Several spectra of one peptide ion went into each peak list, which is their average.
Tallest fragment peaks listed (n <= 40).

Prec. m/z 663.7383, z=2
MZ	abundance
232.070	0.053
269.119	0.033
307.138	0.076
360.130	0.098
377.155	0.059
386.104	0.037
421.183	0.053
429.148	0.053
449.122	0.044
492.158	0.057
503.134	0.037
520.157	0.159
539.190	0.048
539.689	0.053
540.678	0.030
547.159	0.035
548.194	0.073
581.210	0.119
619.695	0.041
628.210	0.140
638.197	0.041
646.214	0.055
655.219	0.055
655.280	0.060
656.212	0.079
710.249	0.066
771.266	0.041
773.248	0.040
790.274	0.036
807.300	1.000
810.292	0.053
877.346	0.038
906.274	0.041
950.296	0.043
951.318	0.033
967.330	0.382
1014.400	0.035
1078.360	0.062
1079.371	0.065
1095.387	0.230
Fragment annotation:
307.14 y2 +C(cam)K
421.18 y3 +N
581.21 y4 +C(cam)
710.25 y5 +E
807.30 y6 +P
967.33 y7 +C(cam)
1095.39 y8 +Q
548.19 y8++
628.21 y9++ +C(cam)
232.07 b2 +AC(cam)
360.13 b3 +Q
520.16 b4 +C(cam)
906.27 b7 +PEC(cam)
790.27 y6-NH3
950.30 y7-NH3
1078.36 y8-NH3
539.19 y8-H2O++
539.69 y8-NH3++
619.70 y9-NH3++
503.13 b4-NH3
492.16 a4
655.22 precursor-NH3++
449.12 internal-C(cam)QC(cam)
547.16 internal-C(cam)PEC(cam)
1079.37 y8-NH3 isotope
Best match: AC(cam)QC(cam)PEC(cam)NC(cam)K - 99%
Mods: carbamidomethylation on C2, carbamidomethylation on C4, carbamidomethylation on C7 and carbamidomethylation on C9
Formula: C48H79N17O19S4
Matched intensity: 82%
Order taken from the database: C9-K10

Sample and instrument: The specimen is from Zea mays. Spectra were acquired by CID fragmentation.